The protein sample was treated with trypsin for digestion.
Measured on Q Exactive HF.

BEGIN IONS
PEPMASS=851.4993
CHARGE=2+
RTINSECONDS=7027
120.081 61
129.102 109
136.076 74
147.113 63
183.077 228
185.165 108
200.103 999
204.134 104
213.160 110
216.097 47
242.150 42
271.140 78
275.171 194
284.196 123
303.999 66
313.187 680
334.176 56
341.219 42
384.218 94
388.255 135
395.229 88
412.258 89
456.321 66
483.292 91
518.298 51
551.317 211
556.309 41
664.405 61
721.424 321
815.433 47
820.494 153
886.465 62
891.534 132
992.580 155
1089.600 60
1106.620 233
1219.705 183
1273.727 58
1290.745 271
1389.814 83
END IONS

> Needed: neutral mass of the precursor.
Result 1700.984 Da; calc: (m/z − 1.00728) × 2.

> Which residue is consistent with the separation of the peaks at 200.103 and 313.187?
The peaks are 113.084 apart, matching leucine or isoleucine (L/I) with residue mass 113.084.

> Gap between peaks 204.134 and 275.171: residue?
Subtraction gives 71.037, which matches the residue mass of alanine (A) (71.037).

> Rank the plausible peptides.
AQLVALNTAVGLYLAGK (near certain, 99%)

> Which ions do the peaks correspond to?
129.10,y1-H2O
136.08,imm(Y)
147.11,y1
183.08,b2-NH3
185.17,int LV-CO
200.10,b2
204.13,y2
213.16,int LV
216.10,int NT
242.15,int QL
275.17,y3
284.20,int LVA
313.19,b3
334.18,int GLY
341.22,int QLV
388.26,y4
395.23,b4-NH3
412.26,b4
483.29,b5
551.32,y5
664.41,y6
721.42,y7
820.49,y8
891.53,y9
992.58,y10
1089.60,y11-NH3
1106.62,y11
1219.71,y12
1273.73,y13-NH3
1290.75,y13
1389.81,y14

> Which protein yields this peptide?
Anthranilate phosphoribosyltransferase (trpD, A0AAI8MMU8), residues 485 to 501.

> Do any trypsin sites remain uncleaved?
No missed sites.

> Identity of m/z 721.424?
m/z 721.424 is due to y7, that is, the last 7 residues (GLYLAGK), charge 1+.